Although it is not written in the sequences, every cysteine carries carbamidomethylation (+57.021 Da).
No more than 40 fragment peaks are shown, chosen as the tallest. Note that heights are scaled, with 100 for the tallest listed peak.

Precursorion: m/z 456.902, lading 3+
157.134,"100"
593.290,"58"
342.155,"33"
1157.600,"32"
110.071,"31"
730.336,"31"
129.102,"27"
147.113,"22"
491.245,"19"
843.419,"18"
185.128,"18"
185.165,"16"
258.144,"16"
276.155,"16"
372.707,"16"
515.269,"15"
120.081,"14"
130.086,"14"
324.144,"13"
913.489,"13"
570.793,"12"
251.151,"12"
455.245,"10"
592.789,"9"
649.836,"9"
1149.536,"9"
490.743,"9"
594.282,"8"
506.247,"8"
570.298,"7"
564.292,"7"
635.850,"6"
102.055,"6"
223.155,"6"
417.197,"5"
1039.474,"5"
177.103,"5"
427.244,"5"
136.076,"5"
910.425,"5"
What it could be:
- ALGFHLHSTEEK 99%
PTMs: none
Matched intensity: 58%
Backbone bonds with an ion: 7 of 11
Species: Sordaria macrospora
Precursor neutral mass: 1367.684 Da
Stretches of unproven order: A1-L2, G3-F4, H7-S8, T9-E10
Ions assigned: 157.134 is a2, 342.155 is int(GFH), 110.071 is imm H, 730.336 is y6, 129.102 is y1-H2O, 147.113 is y1, 843.419 is y7, 185.128 is b2, 258.144 is y2-H2O, 276.155 is y2, 120.081 is imm F, 130.086 is y1-NH3, 251.151 is int(HL), 592.789 is y10^2, 490.743 is y8^2, 506.247 is y4, 102.055 is imm E, 223.155 is int(HL-CO)

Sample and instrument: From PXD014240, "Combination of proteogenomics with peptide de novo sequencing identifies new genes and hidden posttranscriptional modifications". Sample from Sordaria macrospora. Recorded for this sample: strain: R19027 (wild type); genotype: wild type; genome: PRJNA391581; material: mycelium; time: 7 days; medium: BMM liquid medium; method: trypsin digestion, pH 8. The digest was prepared with trypsin.